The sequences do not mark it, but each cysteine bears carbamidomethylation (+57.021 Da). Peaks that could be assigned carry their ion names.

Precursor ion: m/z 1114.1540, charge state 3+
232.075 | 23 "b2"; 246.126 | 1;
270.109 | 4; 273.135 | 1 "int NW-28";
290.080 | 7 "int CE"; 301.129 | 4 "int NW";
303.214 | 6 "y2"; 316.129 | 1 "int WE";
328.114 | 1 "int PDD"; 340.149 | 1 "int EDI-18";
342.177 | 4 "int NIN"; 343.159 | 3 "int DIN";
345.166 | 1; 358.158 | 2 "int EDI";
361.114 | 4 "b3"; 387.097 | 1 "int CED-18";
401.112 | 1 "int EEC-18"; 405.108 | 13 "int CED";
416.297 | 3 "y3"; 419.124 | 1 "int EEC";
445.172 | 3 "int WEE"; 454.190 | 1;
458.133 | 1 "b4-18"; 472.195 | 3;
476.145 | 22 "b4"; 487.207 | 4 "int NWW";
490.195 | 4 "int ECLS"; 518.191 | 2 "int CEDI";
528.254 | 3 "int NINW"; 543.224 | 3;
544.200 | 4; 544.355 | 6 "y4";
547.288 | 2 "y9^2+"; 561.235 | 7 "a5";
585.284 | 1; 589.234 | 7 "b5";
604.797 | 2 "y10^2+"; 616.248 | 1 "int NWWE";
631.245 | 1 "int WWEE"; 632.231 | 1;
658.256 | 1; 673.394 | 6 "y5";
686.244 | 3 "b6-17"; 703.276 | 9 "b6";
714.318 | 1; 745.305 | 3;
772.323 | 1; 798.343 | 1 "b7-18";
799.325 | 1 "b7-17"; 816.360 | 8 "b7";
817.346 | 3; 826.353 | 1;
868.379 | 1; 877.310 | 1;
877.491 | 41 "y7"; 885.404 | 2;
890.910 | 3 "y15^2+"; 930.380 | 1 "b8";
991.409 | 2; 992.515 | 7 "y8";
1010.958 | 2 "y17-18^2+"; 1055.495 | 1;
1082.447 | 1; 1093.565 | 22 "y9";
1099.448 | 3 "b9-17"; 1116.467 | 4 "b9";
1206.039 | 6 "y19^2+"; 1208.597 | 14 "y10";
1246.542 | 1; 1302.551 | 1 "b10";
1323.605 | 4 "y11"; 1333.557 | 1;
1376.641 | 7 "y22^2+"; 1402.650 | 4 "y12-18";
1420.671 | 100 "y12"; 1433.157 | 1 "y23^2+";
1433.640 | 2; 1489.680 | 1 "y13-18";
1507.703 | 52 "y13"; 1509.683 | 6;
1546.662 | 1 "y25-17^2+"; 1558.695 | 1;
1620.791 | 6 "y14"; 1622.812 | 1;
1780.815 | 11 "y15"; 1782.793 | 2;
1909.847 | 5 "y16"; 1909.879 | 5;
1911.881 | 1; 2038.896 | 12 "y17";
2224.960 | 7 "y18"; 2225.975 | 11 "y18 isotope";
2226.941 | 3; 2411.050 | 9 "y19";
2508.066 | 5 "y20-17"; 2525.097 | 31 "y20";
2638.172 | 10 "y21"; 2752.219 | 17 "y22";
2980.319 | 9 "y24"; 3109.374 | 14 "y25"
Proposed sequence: ACEDININWWEECLSPDDTDGFEQIKR (almost certain, 99%)
Mods: only the fixed ones
Molecular formula: C143H210N38O51S2
Explained intensity: 90%
Cleavages seen: 23 of 26

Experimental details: The sample comes from Verticillium dahliae JR2. Conditions of this sample: strain: JR2; material: mycelium; medium: simulated xylem medium; time: 2 days; extract: GFP pull-down eluate. The proteins had been digested by trypsin. Acquired on Q Exactive HF. Processing: isotope clusters collapsed and converted to charge 1; other peaks left as measured.